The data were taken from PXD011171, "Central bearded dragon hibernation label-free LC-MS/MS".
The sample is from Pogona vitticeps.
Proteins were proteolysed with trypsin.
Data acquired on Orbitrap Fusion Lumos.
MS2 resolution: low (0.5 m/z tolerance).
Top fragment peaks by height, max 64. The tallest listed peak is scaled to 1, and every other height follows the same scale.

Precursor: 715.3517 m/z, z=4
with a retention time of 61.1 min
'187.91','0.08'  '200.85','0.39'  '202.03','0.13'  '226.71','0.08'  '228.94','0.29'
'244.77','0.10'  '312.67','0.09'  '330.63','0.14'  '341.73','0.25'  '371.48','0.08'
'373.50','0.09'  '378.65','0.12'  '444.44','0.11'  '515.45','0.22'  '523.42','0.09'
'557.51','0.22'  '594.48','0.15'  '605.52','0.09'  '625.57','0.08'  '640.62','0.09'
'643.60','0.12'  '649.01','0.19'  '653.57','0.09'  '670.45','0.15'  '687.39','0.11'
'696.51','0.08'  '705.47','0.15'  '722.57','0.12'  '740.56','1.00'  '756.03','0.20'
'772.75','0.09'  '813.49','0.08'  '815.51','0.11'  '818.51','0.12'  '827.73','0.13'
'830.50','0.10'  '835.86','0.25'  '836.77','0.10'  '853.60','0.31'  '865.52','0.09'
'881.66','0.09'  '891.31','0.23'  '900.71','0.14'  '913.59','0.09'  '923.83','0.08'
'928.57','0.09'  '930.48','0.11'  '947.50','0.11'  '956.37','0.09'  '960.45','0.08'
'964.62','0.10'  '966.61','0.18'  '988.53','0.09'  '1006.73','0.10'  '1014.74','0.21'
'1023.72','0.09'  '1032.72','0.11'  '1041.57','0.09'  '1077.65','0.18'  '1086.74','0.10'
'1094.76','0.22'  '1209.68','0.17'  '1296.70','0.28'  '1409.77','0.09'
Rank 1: NLITDIC[+57.0215]TEQC[+57.0215]TLSDQLLPKHC[+57.0215]AK
Reliability: 0.99
Modifications: carbamidomethylation on C7, carbamidomethylation on C11 and carbamidomethylation on C22
Share of listed intensity explained: 44%
Cleavages seen: 13 of 23
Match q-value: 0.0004
From protein: Nck-associated protein 1 (NCKAP1, A0ABM5EVP0)
Observed mass: 2857.378 Da
Assigned peaks: 515.45 = y4, 557.51 = b5, 605.52 = y10 2+, 643.60 = y5 or y16 3+, 649.01 = y11 2+, 670.45 = b6, 705.47 = y12 2+, 722.57 = y6-H2O, 740.56 = y6, 756.03 = y13 2+, 813.49 = b7-NH3, 830.50 = b7, 853.60 = y7, 913.59 = b8-H2O, 964.62 = y16 2+, 966.61 = y8, 1077.65 = y9-NH3, 1094.76 = y9, 1209.68 = y10, 1296.70 = y11, 1409.77 = y12